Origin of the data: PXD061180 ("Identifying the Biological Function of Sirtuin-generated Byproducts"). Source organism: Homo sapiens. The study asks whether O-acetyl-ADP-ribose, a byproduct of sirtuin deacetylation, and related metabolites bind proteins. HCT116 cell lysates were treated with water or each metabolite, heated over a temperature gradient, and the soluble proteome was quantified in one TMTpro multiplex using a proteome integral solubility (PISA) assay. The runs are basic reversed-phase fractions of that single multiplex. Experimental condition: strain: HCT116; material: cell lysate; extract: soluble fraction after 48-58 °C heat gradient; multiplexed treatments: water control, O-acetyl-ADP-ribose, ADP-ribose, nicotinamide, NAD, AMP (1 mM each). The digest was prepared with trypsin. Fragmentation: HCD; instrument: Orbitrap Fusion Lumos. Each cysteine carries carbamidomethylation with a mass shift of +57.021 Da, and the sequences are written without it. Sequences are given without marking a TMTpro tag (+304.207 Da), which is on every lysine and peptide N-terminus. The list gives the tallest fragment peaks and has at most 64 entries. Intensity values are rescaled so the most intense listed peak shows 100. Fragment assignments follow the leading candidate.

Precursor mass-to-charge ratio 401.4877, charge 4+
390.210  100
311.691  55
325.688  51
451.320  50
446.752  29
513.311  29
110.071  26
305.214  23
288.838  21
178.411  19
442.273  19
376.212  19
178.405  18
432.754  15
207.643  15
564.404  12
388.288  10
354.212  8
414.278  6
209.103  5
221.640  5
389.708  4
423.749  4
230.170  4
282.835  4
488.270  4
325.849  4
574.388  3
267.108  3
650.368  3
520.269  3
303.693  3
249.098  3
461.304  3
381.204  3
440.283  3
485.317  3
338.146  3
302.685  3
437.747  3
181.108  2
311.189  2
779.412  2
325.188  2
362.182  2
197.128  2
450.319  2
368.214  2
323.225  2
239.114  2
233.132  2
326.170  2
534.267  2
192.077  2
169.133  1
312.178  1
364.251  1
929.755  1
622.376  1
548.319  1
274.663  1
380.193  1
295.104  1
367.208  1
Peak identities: 451.320 = y1 +K, 564.404 = y2 +L, 442.273 = b1 +H, 221.640 = b1^2, 513.311 = b2 +A, 650.368 = b3 +H, 325.688 = b3^2, 779.412 = b4 +E, 390.210 = b4^2, 446.752 = b5^2 +I, 520.269 = b6^2 +M[Oxidation], 381.204 = b4-H2O^2, 437.747 = b5-H2O^2, 414.278 = a1, 485.317 = a2, 622.376 = a3, 181.108 = internal AH-CO, 209.103 = internal AH, 239.114 = internal HE-CO, 249.098 = internal HE-H2O, 267.108 = internal HE, 338.146 = internal AHE, 362.182 = internal HEI-H2O, 380.193 = internal HEI, 110.071 = Imm-H, 305.214 = cleaved tag
Match: HAHEIM[Oxidation]LK
Assignment confidence: 50%
Competing matches: HAHELM[Oxidation]LK, probability 50%
Observed mass: 1601.922 Da